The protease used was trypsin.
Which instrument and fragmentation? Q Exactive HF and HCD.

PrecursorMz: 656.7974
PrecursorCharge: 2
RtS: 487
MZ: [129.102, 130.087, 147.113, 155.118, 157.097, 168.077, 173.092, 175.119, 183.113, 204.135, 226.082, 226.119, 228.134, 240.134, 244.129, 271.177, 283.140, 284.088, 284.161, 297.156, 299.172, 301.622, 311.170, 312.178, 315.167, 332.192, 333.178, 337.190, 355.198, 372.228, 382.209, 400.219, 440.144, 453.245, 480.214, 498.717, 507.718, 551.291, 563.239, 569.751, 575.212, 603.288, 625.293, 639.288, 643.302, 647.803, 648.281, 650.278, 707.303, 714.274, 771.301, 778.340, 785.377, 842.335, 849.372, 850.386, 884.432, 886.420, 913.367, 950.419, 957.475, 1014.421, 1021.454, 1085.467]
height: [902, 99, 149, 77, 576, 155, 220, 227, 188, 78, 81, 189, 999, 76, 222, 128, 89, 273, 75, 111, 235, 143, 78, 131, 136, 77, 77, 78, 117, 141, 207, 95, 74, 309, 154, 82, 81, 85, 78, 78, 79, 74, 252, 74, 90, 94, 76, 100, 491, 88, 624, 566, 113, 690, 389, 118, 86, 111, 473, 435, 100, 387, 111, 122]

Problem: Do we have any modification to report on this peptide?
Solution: Yes. The peptide carries the following: oxidation on M10 and oxidation on M11.

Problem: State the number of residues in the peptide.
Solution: The peptide is 14 residues long.

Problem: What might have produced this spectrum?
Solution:
- GVAATAAGSM(ox)M(ox)EGK, 99%

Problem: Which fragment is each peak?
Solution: 147.11 y1, 204.14 y2, 333.18 y3, 480.21 y4, 714.27 y6, 771.30 y7, 842.34 y8, 913.37 y9, 1014.42 y10, 507.72 y10²⁺, 1085.47 y11, 157.10 b2, 228.13 b3, 299.17 b4, 400.22 b5, 130.09 y1-NH3, 315.17 y3-H2O, 650.28 y6-CH4SO, 707.30 y7-CH4SO, 778.34 y8-CH4SO, 849.37 y9-CH4SO, 950.42 y10-CH4SO, 498.72 y10-H2O²⁺, 569.75 y12-H2O²⁺, 382.21 b5-H2O, 453.25 b6-H2O, 129.10 a2, 271.18 a4, 647.80 precursor-H2O²⁺, 648.28 precursor-NH3²⁺, 173.09 int(AT), 226.12 int(AAT-H2O), 244.13 int(AAT)

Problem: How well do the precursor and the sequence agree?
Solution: Since the calculated m/z is 656.7972, the error works out to +0.3 ppm.

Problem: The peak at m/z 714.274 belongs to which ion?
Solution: m/z 714.274: y6, the last 6 residues (SMMEGK), charge 1+.

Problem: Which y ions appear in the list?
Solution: y1, y2, y3, y4, y6, y7, y8, y9, y10 and y11.

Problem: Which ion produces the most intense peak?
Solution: The peak at m/z 228.134 comes from b3, that is, the first 3 residues (GVA), charge 1+.